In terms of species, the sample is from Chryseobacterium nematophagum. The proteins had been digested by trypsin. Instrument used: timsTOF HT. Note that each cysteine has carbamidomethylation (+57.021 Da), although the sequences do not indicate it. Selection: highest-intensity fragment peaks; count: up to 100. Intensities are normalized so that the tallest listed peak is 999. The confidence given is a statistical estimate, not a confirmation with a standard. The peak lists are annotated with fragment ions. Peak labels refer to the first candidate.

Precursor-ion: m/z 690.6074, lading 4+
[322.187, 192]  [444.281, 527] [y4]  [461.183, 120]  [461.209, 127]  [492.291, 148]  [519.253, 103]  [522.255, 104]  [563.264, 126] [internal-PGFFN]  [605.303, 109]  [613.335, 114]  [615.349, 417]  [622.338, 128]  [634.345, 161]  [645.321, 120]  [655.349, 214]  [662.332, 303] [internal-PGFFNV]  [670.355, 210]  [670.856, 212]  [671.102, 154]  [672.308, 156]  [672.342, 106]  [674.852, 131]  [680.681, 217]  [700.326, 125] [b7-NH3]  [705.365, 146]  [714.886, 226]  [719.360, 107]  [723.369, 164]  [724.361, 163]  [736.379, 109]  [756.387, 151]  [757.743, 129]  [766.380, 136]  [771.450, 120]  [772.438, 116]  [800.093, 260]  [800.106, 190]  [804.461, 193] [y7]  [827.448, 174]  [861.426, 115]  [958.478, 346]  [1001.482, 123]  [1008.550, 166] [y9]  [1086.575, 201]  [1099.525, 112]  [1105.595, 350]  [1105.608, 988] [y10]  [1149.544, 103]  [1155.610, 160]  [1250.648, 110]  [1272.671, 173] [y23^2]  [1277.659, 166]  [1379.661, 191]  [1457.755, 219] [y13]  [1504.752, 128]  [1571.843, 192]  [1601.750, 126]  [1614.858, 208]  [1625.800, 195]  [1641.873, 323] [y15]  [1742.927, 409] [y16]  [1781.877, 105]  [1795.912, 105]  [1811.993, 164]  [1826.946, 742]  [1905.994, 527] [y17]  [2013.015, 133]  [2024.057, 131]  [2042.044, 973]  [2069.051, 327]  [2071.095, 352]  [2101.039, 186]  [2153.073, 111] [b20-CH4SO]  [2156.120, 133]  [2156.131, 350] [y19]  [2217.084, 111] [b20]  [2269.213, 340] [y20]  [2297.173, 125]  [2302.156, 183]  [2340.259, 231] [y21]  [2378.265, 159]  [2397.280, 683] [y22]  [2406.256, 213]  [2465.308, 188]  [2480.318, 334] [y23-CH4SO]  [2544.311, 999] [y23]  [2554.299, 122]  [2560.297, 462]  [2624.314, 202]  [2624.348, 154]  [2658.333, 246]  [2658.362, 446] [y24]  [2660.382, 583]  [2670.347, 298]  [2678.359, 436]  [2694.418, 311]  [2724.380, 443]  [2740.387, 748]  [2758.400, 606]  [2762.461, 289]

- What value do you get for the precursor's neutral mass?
  Neutral mass: 2758.400 Da; formula: (m/z − 1.00728) × 4.

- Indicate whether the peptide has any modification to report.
  Yes, list oxidation on M3.

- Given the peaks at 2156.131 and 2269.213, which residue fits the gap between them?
  The gap amounts to 113.082; the matching residue is leucine or isoleucine (L/I) at residue mass 113.084.

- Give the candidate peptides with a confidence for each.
  TNM[Oxidation]GAIIHYTAINTHPGFFNVPVTK
ID confidence: 0.99

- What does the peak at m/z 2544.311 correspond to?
  That's y23 at m/z 2544.311, in other words the last 23 residues (MGAIIHYTAINTHPGFFNVPVTK), charge 1+.

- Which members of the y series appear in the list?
  y4, y7, y9, y10, y13, y15, y16, y17, y19, y20, y21, y22, y23 and y24.

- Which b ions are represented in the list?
  b20.